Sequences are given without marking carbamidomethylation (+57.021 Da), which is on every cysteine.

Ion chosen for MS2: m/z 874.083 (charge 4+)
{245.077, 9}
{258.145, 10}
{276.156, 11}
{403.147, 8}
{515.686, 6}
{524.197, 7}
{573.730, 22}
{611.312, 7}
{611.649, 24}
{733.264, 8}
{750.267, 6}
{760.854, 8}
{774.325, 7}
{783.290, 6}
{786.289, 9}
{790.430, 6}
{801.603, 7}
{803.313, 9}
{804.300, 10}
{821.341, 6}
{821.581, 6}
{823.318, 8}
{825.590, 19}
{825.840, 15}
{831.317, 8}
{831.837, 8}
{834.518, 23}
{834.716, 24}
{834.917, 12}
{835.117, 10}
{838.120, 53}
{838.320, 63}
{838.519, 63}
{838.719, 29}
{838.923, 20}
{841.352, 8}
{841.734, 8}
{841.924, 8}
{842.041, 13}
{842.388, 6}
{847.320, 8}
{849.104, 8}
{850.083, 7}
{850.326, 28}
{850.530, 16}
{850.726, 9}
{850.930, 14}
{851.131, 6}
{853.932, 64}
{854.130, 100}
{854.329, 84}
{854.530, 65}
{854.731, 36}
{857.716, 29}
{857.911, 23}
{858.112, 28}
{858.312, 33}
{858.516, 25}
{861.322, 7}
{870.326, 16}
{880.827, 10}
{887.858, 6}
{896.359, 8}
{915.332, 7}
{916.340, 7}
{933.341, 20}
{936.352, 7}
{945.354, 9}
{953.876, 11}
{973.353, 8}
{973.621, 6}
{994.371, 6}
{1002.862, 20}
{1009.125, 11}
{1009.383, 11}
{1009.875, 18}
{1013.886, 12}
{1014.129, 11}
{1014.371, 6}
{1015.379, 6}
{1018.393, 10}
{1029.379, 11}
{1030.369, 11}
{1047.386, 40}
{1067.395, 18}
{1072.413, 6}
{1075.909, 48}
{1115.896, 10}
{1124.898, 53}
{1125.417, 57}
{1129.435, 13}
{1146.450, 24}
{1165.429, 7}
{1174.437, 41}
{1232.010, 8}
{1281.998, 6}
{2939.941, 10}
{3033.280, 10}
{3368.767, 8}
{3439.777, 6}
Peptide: TGEDTNDAENVVDEDEDGDDDGS(+79.97)DEENKKEK 90%
Mods: phosphorylation on S23 | Chemical formula: C131H202N37O73P | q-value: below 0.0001 | Precursor neutral mass: 3492.303 Da | Residues the ladder does not order: T1-D4, T5-D7, G18-K29, E30-K31
Annotation: y2 276.156 | y14++ 823.318 | y15++ 880.827 | y16++ 945.354 | y17++ 1002.862 | y18++ 1067.395 | y19++ 1124.898 | y19+++ 750.267 | y20++ 1174.437 | y20+++ 783.290 | y22+++ 854.329 | b4 403.147 | b7 733.264 | b8 804.300 | b9 933.341 | b10 1047.386 | b11 1146.450 | y2-H2O 258.145 | y14-H3PO4++ 774.325 | y15-H3PO4++ 831.837 | y16-H3PO4++ 896.359 | y16-H2O++ 936.352 | y17-H3PO4++ 953.876 | y18-H3PO4++ 1018.393 | y19-H3PO4++ 1075.909 | y19-H2O++ 1115.896 | y20-H2O++ 1165.429 | y22-H3PO4++ 1232.010 | b8-H2O 786.289 | b9-H2O 915.332 | b10-H2O 1029.379 | b10-NH3 1030.369 | b11-NH3 1129.435 | b9-H2O M+1 916.340

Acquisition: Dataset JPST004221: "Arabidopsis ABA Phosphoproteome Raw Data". Biological source: Arabidopsis thaliana. Sample conditions: strain: Col-0; genotype: wild type; material: shoot; treatment: abscisic acid (ABA); dose: 50 µM; time: 90 min; extract: phosphopeptide enrichment (HAMMOC). Peptides were produced with trypsin as the protease. Instrument: Q Exactive, HCD.